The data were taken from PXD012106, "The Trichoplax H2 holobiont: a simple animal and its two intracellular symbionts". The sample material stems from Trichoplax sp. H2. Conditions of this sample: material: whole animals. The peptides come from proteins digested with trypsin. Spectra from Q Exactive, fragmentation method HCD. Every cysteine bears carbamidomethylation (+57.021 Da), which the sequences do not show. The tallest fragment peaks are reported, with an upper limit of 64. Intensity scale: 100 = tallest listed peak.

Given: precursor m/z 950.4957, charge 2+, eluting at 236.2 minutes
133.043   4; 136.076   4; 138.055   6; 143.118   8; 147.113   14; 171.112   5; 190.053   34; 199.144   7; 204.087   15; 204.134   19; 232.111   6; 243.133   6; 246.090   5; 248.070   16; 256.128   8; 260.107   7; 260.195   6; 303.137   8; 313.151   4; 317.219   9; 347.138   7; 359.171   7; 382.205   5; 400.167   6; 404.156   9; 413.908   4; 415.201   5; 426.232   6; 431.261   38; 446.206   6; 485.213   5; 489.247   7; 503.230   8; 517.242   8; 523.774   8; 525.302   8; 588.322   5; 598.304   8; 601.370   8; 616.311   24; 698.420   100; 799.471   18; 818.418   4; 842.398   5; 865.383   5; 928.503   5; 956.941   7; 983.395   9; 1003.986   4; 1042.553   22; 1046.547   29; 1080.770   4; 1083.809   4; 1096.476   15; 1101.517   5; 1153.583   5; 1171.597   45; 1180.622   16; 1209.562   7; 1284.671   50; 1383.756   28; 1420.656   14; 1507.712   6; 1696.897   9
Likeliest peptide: GISCVVIENETPGINLGK (0.99)
Modified residues: only the fixed ones
Molecular formula: C81H138N22O28S
Calculated monoisotopic mass: 1898.9772 Da
Precursor mass error: -0.2 ppm
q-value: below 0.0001
Measured neutral mass: 1898.977 Da
Order taken from the database: G1-I2, S3-V5, G13-I14
Explained peaks: 133.043 (imm(C(cam))); 143.118 (a2); 147.113 (y1); 171.112 (b2); 199.144 (VV internal); 204.134 (y2); 232.111 (CV-CO internal); 243.133 (IE internal); 248.070 (SC internal); 256.128 (TPG internal); 260.107 (CV internal); 317.219 (y3); 347.138 (SCV internal); 382.205 (PGIN internal); 400.167 (b4-H2O); 431.261 (y4); 446.206 (SCVV internal); 489.247 (a5); 517.242 (b5); 598.304 (b6-H2O); 601.370 (y6); 616.311 (b6); 698.420 (y7); 799.471 (y8); 928.503 (y9); 1042.553 (y10); 1101.517 (b10); 1153.583 (y11-H2O); 1171.597 (y11); 1284.671 (y12); 1383.756 (y13)